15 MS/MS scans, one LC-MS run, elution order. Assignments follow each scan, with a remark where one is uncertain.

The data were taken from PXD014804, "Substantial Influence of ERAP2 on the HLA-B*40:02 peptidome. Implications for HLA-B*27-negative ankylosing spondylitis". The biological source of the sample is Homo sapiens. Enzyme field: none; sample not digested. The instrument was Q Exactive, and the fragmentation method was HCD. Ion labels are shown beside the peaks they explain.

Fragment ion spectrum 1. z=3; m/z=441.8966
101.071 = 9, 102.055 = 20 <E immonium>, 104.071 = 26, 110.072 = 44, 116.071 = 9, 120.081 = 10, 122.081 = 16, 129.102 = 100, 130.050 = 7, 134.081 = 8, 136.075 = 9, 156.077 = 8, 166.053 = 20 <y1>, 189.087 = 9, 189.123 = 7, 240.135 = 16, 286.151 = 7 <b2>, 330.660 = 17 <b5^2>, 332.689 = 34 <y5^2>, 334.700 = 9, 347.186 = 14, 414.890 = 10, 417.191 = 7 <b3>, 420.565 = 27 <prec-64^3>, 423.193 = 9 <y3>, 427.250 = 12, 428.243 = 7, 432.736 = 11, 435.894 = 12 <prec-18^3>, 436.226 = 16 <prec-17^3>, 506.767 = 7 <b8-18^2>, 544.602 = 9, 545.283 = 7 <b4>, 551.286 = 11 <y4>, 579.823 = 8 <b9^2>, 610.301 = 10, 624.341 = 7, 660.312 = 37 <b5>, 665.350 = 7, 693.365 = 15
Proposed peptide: REMKDLKEKM[Oxidation]
Est. probability: 99%

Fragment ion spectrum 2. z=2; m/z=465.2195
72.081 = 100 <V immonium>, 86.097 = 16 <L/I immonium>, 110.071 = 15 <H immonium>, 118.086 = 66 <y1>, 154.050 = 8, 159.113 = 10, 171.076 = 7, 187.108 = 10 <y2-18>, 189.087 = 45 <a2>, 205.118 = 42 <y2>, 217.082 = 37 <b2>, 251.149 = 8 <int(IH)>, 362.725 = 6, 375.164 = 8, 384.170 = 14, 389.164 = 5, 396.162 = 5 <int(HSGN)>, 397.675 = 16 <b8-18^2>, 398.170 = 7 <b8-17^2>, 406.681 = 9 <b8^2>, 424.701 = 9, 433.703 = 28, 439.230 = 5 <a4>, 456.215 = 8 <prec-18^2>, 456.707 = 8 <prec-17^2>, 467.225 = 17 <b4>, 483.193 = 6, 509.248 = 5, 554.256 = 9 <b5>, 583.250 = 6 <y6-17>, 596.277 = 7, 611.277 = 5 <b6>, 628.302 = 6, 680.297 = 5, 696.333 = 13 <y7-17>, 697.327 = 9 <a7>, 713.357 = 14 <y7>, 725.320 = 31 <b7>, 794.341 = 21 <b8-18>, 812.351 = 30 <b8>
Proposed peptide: SEIHSGNSV
Est. probability: 99%

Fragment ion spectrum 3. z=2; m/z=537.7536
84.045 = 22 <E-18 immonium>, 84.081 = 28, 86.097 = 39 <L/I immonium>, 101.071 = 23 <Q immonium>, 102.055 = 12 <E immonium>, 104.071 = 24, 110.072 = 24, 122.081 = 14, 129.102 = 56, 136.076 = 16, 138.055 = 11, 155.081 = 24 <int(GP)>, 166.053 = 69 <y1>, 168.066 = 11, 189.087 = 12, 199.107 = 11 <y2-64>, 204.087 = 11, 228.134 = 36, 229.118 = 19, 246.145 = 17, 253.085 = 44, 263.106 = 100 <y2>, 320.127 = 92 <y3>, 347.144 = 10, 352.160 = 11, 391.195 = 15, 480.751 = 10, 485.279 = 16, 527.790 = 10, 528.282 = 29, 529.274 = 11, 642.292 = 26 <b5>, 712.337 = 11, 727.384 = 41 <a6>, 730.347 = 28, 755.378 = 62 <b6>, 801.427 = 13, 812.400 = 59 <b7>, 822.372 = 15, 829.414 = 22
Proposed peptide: RENNQIGPM[Oxidation]
Est. probability: 99%

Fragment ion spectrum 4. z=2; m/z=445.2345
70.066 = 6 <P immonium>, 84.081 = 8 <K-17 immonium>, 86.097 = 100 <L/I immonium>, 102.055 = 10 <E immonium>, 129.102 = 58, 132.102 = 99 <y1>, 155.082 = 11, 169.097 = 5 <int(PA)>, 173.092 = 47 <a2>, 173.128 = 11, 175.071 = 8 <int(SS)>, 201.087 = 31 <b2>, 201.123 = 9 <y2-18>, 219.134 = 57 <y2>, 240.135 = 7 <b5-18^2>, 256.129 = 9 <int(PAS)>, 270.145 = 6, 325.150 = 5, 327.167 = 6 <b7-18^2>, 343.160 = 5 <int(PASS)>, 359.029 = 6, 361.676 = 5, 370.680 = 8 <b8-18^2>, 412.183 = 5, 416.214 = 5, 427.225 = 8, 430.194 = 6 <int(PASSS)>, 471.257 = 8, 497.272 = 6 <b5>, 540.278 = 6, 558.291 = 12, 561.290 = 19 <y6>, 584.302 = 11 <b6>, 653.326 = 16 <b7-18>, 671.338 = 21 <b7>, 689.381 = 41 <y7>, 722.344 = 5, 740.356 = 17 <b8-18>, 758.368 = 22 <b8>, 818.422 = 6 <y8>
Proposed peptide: AEKPASSSL
Est. probability: 90%
Competing matches: APSSSLQSI, probability 10%
Different peptides fit this precursor.

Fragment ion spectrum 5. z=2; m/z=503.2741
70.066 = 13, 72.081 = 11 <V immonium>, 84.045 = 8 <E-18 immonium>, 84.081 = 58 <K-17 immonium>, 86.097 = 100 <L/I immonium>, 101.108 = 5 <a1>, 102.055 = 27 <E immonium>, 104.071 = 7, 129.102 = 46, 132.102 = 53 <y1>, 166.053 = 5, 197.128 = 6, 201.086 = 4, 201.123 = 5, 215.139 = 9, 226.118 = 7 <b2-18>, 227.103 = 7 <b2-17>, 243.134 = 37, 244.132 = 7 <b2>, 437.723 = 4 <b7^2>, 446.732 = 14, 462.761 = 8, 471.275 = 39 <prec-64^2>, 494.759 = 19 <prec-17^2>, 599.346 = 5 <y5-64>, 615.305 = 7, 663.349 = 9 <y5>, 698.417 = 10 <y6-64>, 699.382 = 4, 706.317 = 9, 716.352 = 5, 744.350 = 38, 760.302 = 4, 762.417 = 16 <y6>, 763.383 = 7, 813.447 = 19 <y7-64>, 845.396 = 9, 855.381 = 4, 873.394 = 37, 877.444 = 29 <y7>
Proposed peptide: KDVEM[Oxidation]VRL
Est. probability: 99%

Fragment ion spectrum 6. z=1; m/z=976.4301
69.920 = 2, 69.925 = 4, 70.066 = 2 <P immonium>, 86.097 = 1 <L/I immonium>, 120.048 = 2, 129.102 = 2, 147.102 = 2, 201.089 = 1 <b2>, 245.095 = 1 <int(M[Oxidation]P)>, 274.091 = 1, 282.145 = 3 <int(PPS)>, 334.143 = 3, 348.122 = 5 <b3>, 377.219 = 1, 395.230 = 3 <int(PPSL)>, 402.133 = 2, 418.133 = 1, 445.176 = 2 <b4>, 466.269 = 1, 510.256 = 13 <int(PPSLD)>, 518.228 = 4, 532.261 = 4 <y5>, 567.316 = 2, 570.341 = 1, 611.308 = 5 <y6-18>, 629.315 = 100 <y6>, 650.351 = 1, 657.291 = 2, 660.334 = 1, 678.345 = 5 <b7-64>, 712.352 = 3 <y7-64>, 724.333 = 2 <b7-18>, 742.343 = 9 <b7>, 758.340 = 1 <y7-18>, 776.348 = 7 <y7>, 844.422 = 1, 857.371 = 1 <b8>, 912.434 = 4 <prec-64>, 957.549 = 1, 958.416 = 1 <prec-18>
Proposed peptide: AEM[Oxidation]PPSLDT
Est. probability: 99%

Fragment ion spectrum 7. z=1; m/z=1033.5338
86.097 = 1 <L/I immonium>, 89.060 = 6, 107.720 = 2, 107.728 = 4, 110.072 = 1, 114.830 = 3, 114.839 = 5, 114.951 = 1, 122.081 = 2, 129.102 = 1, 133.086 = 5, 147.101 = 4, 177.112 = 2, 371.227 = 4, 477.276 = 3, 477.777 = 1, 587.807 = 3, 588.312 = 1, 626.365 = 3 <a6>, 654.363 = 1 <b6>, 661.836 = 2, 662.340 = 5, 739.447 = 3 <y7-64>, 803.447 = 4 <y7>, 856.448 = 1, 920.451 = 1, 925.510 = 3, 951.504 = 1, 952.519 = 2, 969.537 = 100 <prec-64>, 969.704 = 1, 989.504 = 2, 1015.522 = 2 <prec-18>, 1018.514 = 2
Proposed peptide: TEIGPRM[Oxidation]TL
Est. probability: 85%

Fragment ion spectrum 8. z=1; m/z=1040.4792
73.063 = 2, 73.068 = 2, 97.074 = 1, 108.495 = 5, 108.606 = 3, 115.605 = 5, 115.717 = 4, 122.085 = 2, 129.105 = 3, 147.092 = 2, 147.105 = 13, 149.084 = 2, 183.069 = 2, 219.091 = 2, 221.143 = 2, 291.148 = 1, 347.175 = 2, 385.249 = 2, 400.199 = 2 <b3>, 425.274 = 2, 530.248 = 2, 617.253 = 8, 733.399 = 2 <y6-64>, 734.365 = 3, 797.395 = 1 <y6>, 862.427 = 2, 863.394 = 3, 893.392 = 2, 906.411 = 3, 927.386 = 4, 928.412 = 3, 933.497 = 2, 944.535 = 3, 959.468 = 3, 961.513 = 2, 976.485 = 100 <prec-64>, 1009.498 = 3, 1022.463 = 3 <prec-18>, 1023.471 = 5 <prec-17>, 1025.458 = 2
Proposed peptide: NERFTNM[Oxidation]L
Est. probability: 90%

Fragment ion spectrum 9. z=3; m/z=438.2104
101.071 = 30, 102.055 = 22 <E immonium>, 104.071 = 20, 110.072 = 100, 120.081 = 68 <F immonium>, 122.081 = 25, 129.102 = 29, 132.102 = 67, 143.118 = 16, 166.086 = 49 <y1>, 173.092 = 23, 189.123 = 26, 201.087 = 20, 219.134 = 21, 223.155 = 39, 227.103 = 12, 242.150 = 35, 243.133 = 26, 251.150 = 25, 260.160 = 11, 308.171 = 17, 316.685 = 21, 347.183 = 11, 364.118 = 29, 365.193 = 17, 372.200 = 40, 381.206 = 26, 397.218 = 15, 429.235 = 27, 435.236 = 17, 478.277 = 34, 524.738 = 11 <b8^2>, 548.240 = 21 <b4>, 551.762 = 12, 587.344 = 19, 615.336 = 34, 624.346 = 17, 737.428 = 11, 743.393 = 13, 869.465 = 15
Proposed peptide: REFDKENEVF
Est. probability: 90%

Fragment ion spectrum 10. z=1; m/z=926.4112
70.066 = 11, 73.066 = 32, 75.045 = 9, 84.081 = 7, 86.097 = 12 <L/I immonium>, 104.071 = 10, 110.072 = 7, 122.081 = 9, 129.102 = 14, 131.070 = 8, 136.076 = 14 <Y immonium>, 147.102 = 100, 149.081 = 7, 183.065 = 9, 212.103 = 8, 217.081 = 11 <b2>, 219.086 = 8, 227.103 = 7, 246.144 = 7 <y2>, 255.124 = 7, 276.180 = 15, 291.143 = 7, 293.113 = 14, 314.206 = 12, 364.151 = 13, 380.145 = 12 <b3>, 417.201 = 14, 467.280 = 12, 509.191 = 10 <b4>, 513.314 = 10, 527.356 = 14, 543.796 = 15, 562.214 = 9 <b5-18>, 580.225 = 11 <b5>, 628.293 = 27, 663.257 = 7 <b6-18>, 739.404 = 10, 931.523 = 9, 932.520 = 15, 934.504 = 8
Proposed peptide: SEYEATNL
Est. probability: 99%

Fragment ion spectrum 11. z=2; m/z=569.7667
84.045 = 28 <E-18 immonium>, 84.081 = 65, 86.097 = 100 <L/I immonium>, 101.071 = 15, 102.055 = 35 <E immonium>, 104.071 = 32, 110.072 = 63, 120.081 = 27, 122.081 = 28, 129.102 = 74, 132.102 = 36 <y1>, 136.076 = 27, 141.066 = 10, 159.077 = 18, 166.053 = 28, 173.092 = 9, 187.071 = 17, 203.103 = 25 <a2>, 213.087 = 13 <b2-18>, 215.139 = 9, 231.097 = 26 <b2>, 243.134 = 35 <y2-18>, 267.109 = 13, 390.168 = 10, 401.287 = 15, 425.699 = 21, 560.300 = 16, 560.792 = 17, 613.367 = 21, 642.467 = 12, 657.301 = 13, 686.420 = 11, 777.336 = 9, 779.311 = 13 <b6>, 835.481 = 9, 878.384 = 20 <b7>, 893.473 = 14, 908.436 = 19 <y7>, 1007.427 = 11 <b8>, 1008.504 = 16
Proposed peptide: TEMM[Oxidation]RNVEL
Est. probability: 65%
Competing matches: TEM[Oxidation]MRNVEL, probability 35%
The doubt is over which residue is modified.

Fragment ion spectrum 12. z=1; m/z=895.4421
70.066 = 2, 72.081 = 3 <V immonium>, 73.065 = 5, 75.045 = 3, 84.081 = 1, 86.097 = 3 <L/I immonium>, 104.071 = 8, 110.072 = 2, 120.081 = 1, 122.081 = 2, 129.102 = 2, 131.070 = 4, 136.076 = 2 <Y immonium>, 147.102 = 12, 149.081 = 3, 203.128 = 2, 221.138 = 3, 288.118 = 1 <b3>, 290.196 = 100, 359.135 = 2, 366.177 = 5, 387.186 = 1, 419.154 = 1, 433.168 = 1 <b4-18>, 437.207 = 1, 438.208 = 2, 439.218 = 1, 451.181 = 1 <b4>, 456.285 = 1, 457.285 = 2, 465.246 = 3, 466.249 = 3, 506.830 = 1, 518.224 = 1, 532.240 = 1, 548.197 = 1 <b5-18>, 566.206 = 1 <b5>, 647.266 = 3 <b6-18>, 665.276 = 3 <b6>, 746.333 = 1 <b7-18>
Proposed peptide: TEGYDVVL
Est. probability: 90%

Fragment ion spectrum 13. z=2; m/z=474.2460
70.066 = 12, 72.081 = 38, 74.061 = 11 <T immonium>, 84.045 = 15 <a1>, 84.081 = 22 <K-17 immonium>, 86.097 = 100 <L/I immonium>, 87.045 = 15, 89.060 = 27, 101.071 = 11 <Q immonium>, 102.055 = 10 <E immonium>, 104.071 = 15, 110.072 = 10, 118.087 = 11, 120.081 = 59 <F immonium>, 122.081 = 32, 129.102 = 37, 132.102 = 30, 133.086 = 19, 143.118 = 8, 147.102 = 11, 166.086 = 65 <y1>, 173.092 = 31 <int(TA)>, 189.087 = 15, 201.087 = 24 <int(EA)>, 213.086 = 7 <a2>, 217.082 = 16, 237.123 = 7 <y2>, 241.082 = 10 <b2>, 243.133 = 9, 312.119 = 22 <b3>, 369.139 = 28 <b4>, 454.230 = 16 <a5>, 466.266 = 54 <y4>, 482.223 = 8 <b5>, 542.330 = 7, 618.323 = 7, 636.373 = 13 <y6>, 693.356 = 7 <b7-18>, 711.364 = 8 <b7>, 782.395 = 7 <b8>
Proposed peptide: [Gln->pyro-Glu]-QEAGIKTAF
Est. probability: 99%

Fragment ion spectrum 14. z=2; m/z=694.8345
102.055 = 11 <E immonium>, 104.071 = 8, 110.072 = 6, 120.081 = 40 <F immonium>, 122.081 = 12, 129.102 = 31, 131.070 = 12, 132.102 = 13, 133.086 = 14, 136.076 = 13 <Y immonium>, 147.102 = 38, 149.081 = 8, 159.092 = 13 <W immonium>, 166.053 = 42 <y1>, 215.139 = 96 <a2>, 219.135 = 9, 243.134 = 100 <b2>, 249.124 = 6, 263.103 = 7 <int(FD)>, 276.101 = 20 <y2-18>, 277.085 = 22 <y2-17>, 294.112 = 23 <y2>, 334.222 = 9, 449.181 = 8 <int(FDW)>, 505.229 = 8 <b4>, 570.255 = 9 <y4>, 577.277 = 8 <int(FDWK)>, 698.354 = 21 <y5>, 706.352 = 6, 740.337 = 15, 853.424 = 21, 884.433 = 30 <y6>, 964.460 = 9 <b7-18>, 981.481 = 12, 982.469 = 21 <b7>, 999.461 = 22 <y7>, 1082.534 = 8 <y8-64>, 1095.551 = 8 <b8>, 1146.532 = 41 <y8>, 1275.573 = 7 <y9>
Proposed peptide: IEFDWKYIQM[Oxidation]
Est. probability: 99%

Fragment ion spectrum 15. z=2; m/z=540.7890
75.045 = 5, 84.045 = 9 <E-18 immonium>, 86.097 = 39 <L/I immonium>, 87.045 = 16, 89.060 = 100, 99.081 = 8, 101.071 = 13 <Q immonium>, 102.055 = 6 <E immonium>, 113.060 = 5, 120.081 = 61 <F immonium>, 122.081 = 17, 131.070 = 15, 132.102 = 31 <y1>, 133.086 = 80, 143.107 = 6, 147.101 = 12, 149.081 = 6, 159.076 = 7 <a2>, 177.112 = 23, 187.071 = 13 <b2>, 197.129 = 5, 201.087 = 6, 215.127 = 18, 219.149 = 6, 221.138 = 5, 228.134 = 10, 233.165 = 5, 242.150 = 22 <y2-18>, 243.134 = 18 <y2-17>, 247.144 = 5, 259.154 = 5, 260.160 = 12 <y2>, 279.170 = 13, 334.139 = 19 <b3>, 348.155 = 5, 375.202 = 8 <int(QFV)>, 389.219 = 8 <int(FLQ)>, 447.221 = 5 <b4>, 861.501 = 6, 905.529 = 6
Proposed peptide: GEFLQFVQL
Est. probability: 99%